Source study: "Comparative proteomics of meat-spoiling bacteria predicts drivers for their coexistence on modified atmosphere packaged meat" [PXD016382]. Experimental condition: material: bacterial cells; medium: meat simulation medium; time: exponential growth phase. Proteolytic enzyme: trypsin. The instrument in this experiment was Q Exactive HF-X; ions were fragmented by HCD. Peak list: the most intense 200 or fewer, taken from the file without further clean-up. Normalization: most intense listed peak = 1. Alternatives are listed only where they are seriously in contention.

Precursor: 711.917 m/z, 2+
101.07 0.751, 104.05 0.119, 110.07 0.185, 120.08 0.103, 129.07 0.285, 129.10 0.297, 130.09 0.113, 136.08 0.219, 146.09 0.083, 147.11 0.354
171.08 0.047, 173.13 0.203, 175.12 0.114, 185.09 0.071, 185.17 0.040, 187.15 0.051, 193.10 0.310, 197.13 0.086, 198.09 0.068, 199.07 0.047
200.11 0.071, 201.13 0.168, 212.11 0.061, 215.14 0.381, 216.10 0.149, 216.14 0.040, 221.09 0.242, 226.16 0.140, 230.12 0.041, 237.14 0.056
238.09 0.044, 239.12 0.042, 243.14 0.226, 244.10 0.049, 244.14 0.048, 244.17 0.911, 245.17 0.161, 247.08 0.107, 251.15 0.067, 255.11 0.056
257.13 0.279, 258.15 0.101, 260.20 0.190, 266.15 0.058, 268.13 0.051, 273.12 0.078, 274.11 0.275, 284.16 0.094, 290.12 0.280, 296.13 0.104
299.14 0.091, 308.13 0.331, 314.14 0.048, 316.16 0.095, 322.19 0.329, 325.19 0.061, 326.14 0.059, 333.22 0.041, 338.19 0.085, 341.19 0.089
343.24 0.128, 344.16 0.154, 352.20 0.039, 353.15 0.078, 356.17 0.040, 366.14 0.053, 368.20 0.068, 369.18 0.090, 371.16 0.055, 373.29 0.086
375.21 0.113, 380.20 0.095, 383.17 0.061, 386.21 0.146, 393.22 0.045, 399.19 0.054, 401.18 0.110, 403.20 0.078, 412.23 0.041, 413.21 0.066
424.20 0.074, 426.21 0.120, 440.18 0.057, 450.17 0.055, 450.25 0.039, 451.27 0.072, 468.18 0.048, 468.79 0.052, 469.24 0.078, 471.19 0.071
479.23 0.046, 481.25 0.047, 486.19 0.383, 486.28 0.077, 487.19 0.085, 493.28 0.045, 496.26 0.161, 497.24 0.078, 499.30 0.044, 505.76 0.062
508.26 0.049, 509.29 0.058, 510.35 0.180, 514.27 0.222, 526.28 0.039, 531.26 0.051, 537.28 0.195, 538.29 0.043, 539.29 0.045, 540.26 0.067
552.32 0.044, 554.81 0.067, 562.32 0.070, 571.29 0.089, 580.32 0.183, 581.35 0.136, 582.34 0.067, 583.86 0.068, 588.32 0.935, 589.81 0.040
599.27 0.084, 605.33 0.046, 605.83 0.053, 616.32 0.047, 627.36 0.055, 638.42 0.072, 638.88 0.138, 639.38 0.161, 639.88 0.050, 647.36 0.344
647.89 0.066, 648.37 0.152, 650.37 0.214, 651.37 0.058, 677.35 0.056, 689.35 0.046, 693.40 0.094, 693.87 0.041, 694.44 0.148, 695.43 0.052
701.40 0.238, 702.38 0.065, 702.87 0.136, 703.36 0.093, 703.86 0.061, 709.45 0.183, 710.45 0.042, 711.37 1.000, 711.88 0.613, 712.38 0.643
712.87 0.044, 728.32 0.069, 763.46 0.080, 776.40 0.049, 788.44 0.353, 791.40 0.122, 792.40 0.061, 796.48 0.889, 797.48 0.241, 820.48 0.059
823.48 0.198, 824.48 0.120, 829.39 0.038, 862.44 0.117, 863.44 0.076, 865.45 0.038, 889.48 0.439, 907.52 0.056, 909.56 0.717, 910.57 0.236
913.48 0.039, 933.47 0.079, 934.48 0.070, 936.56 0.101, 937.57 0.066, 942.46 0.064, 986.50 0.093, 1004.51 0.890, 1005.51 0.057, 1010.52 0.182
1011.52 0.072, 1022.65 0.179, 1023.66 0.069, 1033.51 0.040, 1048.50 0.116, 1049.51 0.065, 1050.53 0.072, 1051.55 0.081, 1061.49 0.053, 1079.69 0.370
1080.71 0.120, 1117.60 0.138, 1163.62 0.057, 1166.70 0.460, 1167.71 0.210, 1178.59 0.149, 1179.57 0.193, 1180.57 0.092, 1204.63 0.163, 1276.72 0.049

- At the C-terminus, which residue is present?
  That is lysine (K).

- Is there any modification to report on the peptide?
  Nope.

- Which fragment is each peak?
  * 147.11 = y1
* 260.20 = y2
* 373.29 = y3
* 510.35 = y4
* 709.45 = y6
* 796.48 = y7
* 909.56 = y8
* 1022.65 = y9
* 1166.70 = y11
* 583.86 = y11(2+)
* 647.89 = y12(2+)
* 129.07 = b2
* 257.13 = b3
* 344.16 = b4
* 401.18 = b5
* 514.27 = b6
* 913.48 = b10
* 1276.72 = b13
* 129.10 = y1-H2O
* 130.09 = y1-NH3
* 638.88 = y12-H2O(2+)
* 639.38 = y12-NH3(2+)
* 239.12 = b3-H2O
* 383.17 = b5-H2O
* 496.26 = b6-H2O
* 497.24 = b6-NH3
* 1033.51 = b11-NH3
* 101.07 = a2
* 486.28 = a6
* 255.11 = internal-QSG-H2O
* 258.15 = internal-SGL
* 273.12 = internal-QSG
* 386.21 = internal-QSGL
* 424.20 = internal-SAQH
* 450.25 = internal-AQHI
* 110.07 = immonium H
* 639.88 = y12-NH3(2+) iso1
* 710.45 = y6 iso1
* 797.48 = y7 iso1
* 910.57 = y8 iso1
* 1023.66 = y9 iso1
* 1167.71 = y11 iso1

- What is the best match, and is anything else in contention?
  GAQSGLISAQHILK - 0.99
Likely interfering peptide: GYSIDTSLPNTTR, charge 2, m/z 712.86; its peaks: y1 175.12, b2 221.09, b3 308.13, y5 588.32, y6 701.40, y7 788.44, y8 889.48, y9 1004.51, y10 1117.60, y11 1204.63